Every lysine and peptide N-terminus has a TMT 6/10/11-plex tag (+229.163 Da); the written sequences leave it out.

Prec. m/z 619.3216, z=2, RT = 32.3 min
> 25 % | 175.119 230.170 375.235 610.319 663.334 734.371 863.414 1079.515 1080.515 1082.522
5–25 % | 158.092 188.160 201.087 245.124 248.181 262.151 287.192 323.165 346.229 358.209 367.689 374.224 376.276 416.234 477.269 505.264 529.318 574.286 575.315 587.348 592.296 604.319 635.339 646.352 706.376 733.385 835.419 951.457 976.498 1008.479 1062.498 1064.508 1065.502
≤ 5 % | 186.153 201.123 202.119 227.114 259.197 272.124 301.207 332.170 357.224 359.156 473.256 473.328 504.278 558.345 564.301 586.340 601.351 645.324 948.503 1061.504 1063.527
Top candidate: GSMSAAEISR
Confidence in the match: 99%
Other possibilities: n/a
Modified residues: only the fixed ones; Calculated monoisotopic mass: 1236.6335 Da; Error: -3.9 ppm; Backbone bonds with an ion: 9 of 9; Taxon: Drosophila melanogaster; Order not fixed by the main ion series: none
Assignments: y1-NH3 158.092, y1 175.119, internal-AE 201.087, internal-IS 201.123, cleaved tag 230.170, y2-NH3 245.124, a1 259.197, y2 262.151, internal-AAE 272.124, b1 287.192, a2 346.229, y3-H2O 357.224, y3-NH3 358.209, internal-SAAE 359.156, b2 374.224, y3 375.235, a3 477.269, y4 504.278, b3 505.264, a4 564.301, b4-H2O 574.286, y5 575.315, b4 592.296, precursor-H2O^2+ 610.319, a5 635.339, b5-H2O 645.324, y6 646.352, b5 663.334, a6 706.376, y7 733.385, b6 734.371, a7 835.419, b7 863.414, a8 948.503, y9 951.457, b8 976.498, b9 1063.527

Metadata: Species of origin: Drosophila melanogaster. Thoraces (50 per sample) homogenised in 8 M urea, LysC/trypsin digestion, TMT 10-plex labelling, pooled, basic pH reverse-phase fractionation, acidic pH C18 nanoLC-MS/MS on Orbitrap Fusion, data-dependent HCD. The sample: run type: fraction series; strain: w1118; material: thorax (skeletal muscle), male; mixed conditions: age 1 week and 8 weeks; fraction: 9. Digestion was done with trypsin. Acquired on Orbitrap Fusion with HCD.